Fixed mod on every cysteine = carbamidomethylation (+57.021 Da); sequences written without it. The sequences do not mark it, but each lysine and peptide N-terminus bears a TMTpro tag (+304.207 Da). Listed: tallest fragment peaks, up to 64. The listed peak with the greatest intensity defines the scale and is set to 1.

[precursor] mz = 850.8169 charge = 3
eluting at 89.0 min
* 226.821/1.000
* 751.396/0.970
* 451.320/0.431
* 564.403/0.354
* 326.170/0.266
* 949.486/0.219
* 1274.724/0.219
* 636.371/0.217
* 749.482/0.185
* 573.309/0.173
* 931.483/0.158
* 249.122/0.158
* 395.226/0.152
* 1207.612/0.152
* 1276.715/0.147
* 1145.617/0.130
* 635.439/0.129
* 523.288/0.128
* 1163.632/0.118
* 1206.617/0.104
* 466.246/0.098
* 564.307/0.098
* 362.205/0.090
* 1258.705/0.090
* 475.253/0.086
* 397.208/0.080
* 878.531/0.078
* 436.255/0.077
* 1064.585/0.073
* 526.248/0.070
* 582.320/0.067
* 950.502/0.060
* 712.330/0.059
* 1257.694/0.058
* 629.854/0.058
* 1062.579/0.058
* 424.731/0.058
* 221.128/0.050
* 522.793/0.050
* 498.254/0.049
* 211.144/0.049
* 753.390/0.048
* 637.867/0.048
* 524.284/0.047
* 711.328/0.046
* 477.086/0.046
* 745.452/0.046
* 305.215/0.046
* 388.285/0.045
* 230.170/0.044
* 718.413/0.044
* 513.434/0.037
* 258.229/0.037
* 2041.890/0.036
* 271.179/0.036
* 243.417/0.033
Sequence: MSIDPTLTLPLDAENALK
Confidence: 99%
Competing matches: nothing close
Monoisotopic mass: 2549.4272 Da; Share of listed intensity explained: 59%; Bond coverage: 14 of 17; Species: Bdellovibrio bacteriovorus; Observed mass: 2549.429 Da; Order not fixed by the main ion series: P5-T6, P10-L11, D12-A13
Marked peaks: 751.396: b4, 451.320: y1, 564.403: y2, 326.170: int IDP, 949.486: b6, 1274.724: y9, 636.371: b3, 749.482: y4, 931.483: b6-18, 1276.715: b9, 1145.617: b8-18, 635.439: y3, 523.288: b2, 1163.632: b8, 1258.705: b9-18, 397.208: int PLDA, 878.531: y5, 436.255: b1, 1064.585: y7, 526.248: int PLDAE, 1257.694: y9-17, 1062.579: b7, 211.144: int LP, 637.867: y9(2+), 524.284: y7-17(2+), 305.215: whole tag

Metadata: Sample source (organism): Bdellovibrio bacteriovorus HD100. Conditions of this sample: strain: HD100 and K-12 MG1655; material: cell pellet; genotype: wild type; medium: Ca/HEPES buffer. Peptides were generated by digestion with trypsin. Tandem mass spectra were obtained on Orbitrap Fusion Lumos.